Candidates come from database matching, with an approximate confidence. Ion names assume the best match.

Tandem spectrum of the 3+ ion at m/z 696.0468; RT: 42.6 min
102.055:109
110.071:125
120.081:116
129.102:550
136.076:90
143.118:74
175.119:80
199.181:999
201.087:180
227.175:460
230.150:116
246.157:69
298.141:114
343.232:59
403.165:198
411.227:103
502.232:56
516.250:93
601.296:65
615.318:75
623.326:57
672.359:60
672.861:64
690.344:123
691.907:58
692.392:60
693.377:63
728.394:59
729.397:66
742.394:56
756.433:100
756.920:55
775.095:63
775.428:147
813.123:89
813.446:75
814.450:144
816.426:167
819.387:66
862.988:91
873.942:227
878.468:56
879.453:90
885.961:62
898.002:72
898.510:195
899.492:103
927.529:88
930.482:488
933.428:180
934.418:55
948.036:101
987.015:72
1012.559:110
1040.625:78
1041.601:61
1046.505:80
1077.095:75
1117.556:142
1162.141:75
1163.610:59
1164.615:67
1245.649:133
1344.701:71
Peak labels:
imm(E) 102.055
a2+ 199.181
y2-H2O+ 201.087
b2+ 227.175
int. LDC[Propionamide] 403.165
int. DC[Propionamide]IV 502.232
int. ILDC[Propionamide] 516.250
y7-H2O+ 615.318
y13++ 623.326
y14++ 672.861
y8+ 690.344
y15++ 729.397
y16++ 816.426
y9+ 819.387
y17++ 873.942
y18++ 930.482
y10+ 933.428
y19++ 987.015
b9+ 1040.625
y11+ 1046.505
y12+ 1117.556
y13+ 1245.649
y14+ 1344.701
Leading candidate: LILDC[Propionamide]IVKAINEGKGASAEA [strong, 90%]
Mods: propionamide on C5
Chemical formula: C90H156N24O30S
Calculated mass: 2085.1140 Da
Explained intensity: 51%
Bonds covered: 12 of 19
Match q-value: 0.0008
From protein: Small ribosomal subunit protein uS2 (rpsB, B2UPX6)
Position in protein: 212-231
Neutral mass: 2085.119 Da

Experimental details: The sample under study is from Akkermansia muciniphila ATCC BAA-835. Conditions of this sample: strain: MucT (ATCC BAA-835); material: cells; medium: basal medium; treatment: vehicle control; time: 21 h. The proteins underwent trypsin digestion. Spectra from Orbitrap Exploris 480, fragmentation method HCD.